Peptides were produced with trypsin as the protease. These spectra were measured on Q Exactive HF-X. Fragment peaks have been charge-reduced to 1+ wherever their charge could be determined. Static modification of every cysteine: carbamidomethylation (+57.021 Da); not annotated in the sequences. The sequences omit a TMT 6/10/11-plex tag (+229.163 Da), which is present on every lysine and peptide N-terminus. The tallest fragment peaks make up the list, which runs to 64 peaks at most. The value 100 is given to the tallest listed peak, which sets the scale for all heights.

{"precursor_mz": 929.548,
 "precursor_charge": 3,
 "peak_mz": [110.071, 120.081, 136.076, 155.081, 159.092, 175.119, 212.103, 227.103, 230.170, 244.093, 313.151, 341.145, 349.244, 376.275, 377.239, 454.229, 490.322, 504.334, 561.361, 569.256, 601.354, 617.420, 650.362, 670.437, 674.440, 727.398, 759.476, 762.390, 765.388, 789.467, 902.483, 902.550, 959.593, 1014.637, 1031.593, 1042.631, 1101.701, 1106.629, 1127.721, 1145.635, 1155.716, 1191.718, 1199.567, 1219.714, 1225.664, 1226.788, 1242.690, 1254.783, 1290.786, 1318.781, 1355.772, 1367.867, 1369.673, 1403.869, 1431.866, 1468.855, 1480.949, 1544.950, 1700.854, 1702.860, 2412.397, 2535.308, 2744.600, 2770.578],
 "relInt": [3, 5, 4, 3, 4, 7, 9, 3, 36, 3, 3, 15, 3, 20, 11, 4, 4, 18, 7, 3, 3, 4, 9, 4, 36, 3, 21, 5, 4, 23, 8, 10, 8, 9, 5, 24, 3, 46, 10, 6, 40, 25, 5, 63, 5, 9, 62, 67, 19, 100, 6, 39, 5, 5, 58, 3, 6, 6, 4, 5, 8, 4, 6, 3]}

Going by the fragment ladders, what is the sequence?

The precursor is at m/z 929.548, its charge is 3+, and its neutral mass is 2785.622 Da.

Beginning at water plus a proton (19.018), read the y ions from the C-terminus:
y1 376.275: +357.257 = K(+229.16)
y2 504.334: +128.059 = Q
y3 617.420: +113.086 = L/I
y4 674.440: +57.020 = G
y5 789.467: +115.027 = D
y6 902.550: +113.083 = L/I
y7 1031.593: +129.043 = E
y8 1145.635: +114.042 = N
y9 1242.690: +97.055 = P
y10 1355.772: +113.082 = L/I
y11 1468.855: +113.083 = L/I
End of the y ladder to MH+: 1317.77 = unidentified residues

In the b series, reading runs from the N-terminus and begins at a proton (1.007):
b(n) 759.476: +758.469 = unidentified residues
b(n) 959.593: +200.117 = a gap (could be L/I + S, or T + V, in either order)
b(n) 1106.629: +147.036 = M(+15.99)
b(n) 1219.714: +113.085 = L/I
b(n) 1318.781: +99.067 = V
b(n) 1431.866: +113.085 = L/I
b(n) 1544.950: +113.084 = L/I

These steps get as far as (758.469 Da)(200.117 Da)M[+15.9949]LVLLPNELDGLQK, leaving the gaps open. Read L as L or I.

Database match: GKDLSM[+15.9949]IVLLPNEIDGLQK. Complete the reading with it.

[+229.1629]-GK[+229.1629]D weighs 758.469, for the gap of 758.469.
LS weighs 200.116, for the gap of 200.117.
Total: 2785.623 Da calculated, 2785.622 Da from the precursor.

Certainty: high, 99%
Identified fragments: 212.103: internal PN | 230.170: cleaved tag | 244.093: internal NE | 341.145: internal PNE | 376.275: y_1 | 454.229: internal LPNE | 504.334: y_2 | 569.256: internal PNEID | 601.354: b_7-H2O++ | 617.420: y_3 | 674.440: y_4 | 759.476: b_3 | 789.467: y_5 | 902.550: y_6 | 959.593: b_5 | 1031.593: y_7 | 1042.631: b_6-CH4SO | 1106.629: b_6 | 1145.635: y_8 | 1155.716: b_7-CH4SO | 1191.718: a_7 | 1219.714: b_7 | 1225.664: y_9-NH3 | 1242.690: y_9 | 1254.783: b_8-CH4SO | 1290.786: a_8 | 1318.781: b_8 | 1355.772: y_10 | 1367.867: b_9-CH4SO | 1403.869: a_9 | 1431.866: b_9 | 1468.855: y_11 | 1480.949: b_10-CH4SO | 1544.950: b_10